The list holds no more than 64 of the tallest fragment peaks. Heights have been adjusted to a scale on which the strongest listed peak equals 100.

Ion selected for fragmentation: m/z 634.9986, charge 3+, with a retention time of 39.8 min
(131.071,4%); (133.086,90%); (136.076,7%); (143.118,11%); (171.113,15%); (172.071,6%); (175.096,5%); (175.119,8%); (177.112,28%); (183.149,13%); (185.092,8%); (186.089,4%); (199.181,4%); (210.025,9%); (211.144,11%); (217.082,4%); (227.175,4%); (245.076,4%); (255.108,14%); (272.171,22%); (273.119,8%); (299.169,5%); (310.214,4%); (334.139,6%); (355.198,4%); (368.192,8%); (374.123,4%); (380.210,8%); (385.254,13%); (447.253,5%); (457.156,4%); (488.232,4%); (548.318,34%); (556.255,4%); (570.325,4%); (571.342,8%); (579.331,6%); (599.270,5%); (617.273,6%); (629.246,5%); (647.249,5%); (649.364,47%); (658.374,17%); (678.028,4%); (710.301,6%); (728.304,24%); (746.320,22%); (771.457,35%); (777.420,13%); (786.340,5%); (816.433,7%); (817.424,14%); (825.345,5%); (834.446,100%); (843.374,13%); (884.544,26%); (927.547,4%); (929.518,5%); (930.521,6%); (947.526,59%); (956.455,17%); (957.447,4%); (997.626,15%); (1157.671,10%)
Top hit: VATTDEEPILGQTYLPR - 99%
PTMs: none; Calculated mass: 1901.9735 Da; Matched intensity: 59%; Cleavages seen: 13 of 16; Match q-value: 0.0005; Residues whose order the peaks leave open: V1-A2, T3-D5
Peaks accounted for:
136.076 immonium Y
143.118 a2
171.113 b2
175.119 y1
183.149 PI-28 internal
199.181 IL-28 internal
211.144 PI internal
217.082 TD internal
227.175 IL internal
245.076 DE internal
272.171 y2
299.169 LGQ internal
355.198 b4-18
380.210 y6-18(2+)
385.254 y3
488.232 b5
548.318 y4
570.325 y10-18(2+)
579.331 y10(2+)
599.270 b6-18
617.273 b6
649.364 y5
728.304 b7-18
746.320 b7
777.420 y6
817.424 y7-17
834.446 y7
843.374 b8
929.518 y8-18
947.526 y8
956.455 b9
1157.671 y10

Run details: Protein digestion was performed with trypsin. Instrument: Q Exactive Plus.